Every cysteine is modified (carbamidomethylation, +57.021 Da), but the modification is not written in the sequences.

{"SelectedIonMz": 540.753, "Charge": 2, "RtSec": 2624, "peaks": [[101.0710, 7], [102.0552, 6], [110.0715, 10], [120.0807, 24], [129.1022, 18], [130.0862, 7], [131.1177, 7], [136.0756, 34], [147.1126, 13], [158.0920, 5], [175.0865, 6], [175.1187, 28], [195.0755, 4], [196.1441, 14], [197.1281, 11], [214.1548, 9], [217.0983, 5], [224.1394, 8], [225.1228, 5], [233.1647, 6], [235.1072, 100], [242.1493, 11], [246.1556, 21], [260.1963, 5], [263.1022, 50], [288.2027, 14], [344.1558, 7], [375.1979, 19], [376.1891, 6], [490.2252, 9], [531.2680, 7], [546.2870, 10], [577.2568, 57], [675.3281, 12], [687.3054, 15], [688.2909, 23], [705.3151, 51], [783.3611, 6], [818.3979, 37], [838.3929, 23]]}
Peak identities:
101.0710  immonium Q
102.0552  immonium E
120.0807  immonium F
158.0920  y1-NH3
175.1187  y1
214.1548  internal LQ-CO
235.1072  a2
242.1493  internal LQ
246.1556  y2
263.1022  b2
344.1558  y6-H2O^2+
375.1979  y3
376.1891  b3
490.2252  y4
577.2568  y5
687.3054  y6-H2O
688.2909  b6-H2O
705.3151  y6
818.3979  y7
Peptide matches: {"DFLQSDEAR": "firm"}
Modifications: none
Molecular formula: C45H69N13O18
Calculated mass: 1079.4884 Da
Matched intensity: 68%
Organism: Homo sapiens
Precursor neutral mass: 1079.491 Da
Order taken from the database: D1-F2

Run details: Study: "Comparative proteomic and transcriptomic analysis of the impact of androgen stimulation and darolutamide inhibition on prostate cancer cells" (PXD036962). The specimen is from Homo sapiens. Recorded for this sample: strain: VCaP; material: prostate cancer cell line. Proteolysis was carried out with trypsin. Fragment spectra were generated by HCD and measured on Q Exactive Plus.